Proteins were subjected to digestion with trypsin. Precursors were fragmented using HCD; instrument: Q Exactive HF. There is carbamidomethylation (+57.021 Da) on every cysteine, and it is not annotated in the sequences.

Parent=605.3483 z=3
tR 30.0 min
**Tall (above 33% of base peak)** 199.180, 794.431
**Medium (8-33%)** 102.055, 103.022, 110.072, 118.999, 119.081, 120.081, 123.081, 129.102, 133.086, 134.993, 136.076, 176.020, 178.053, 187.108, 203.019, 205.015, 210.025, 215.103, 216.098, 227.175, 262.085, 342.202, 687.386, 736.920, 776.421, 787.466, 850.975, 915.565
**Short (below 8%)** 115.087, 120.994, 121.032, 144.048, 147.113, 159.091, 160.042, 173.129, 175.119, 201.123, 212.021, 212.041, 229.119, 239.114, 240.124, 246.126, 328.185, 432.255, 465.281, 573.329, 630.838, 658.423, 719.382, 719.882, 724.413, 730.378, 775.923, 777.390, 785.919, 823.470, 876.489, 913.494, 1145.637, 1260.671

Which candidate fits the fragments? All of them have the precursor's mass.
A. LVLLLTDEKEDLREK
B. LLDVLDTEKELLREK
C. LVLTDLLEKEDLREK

Which one? B, LLDVLDTEKELLREK. b and y ions matched to peaks: 3 for A, 14 for B and 3 for C.

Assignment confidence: 0.99
Peak annotations: 102.055 (imm. E), 129.102 (y1-H2O), 147.113 (y1), 199.180 (a2), 227.175 (b2), 328.185 (int. LDV), 342.202 (b3), 432.255 (y3), 573.329 (y9^2+), 630.838 (y10^2+), 658.423 (y5), 687.386 (y11^2+), 736.920 (y12^2+), 785.919 (y13-NH3^2+), 787.466 (y6), 794.431 (y13^2+), 850.975 (y14^2+), 915.565 (y7), 1260.671 (y10)